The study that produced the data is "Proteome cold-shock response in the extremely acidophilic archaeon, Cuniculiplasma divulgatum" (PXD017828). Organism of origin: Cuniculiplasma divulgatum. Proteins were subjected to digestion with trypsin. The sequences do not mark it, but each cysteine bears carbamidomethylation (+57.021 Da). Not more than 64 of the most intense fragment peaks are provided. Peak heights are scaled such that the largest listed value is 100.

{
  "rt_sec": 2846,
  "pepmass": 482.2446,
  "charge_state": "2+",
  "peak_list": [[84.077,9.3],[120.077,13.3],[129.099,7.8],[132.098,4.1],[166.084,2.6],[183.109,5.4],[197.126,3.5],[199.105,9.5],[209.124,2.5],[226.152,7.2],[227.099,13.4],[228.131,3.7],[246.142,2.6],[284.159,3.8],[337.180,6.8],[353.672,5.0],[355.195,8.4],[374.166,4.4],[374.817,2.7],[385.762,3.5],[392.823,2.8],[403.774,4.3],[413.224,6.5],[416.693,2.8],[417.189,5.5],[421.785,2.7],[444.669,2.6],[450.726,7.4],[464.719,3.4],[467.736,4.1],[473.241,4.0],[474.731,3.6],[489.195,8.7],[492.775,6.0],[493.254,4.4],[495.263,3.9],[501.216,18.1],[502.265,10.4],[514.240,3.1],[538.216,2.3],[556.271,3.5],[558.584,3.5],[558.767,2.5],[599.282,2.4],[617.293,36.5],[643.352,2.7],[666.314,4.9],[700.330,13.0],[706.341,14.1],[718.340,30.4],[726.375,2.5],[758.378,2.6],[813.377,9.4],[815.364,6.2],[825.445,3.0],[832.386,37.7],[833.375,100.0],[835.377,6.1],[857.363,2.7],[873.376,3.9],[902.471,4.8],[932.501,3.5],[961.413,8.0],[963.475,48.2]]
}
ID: KPEFDTNL (confidence 0.99)
PTMs: none; Calculated monoisotopic mass: 962.4709 Da; Error: +3.9 ppm; Matched intensity: 44%; Neutral mass: 962.475 Da; Residues the ladder does not order: none
Identified fragments: 120.077 [immonium F] | 209.124 [b2-NH3] | 226.152 [b2] | 228.131 [y2-H2O] | 246.142 [y2] | 337.180 [b3-H2O] | 355.195 [b3] | 374.166 [PEF internal] | 416.693 [b7²⁺] | 473.241 [prec-H2O²⁺] | 489.195 [PEFD internal] | 502.265 [b4] | 599.282 [b5-H2O] | 617.293 [b5] | 700.330 [b6-H2O] | 718.340 [b6] | 815.364 [b7-NH3] | 832.386 [b7] | 835.377 [y7] | 963.475 [prec]